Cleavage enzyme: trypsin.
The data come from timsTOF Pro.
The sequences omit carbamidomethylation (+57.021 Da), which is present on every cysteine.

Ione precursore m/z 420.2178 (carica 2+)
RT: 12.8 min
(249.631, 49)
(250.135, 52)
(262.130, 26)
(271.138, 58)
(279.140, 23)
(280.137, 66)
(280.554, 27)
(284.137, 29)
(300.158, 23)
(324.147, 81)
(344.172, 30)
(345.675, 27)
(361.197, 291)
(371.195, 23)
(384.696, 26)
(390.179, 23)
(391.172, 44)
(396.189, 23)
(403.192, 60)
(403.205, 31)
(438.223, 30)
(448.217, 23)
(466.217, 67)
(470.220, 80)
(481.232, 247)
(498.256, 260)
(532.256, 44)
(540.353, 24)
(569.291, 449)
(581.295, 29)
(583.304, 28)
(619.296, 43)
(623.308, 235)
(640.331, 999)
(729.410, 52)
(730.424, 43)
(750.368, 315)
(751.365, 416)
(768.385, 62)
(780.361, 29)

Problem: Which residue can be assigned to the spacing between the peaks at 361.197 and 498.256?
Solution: Gap of 137.059 observed, consistent with residue mass 137.059 for histidine (H).

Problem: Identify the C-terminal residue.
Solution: Arginine, written R.

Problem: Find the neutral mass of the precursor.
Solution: (m/z − 1.00728) × 2 = 838.421 Da.

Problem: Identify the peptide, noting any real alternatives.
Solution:
1) AQAAHWR - almost certain, 99%

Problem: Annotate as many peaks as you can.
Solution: 361.197 [y_2], 498.256 [y_3], 569.291 [y_4], 640.331 [y_5], 768.385 [y_6], 384.696 [y_6^2], 271.138 [b_3], 344.172 [y_2-17], 481.232 [y_3-17], 623.308 [y_5-17], 751.365 [y_6-17], 280.137 [internal AAH], 466.217 [internal AAHW]

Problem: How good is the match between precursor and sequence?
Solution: The calculated value is m/z 420.2172, and the resulting error is +1.5 ppm.